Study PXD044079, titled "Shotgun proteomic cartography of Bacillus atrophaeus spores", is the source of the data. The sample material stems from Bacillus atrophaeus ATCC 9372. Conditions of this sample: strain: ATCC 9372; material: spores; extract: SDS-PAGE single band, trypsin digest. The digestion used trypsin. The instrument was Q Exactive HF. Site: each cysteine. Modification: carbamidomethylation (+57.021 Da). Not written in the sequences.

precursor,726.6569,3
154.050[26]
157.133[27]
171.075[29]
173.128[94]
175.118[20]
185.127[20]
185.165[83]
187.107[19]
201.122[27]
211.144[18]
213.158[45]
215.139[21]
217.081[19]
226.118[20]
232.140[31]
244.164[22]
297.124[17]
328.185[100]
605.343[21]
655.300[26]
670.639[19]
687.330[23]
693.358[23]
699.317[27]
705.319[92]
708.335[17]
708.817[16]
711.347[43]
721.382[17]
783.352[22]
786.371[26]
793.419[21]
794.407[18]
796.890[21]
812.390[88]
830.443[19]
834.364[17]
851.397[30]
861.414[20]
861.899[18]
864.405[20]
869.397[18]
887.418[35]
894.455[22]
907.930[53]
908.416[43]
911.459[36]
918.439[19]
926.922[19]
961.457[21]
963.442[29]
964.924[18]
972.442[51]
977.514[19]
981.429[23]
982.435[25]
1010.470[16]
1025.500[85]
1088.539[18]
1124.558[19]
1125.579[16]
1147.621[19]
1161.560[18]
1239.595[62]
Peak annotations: none made
Rank 1: no peptide assigned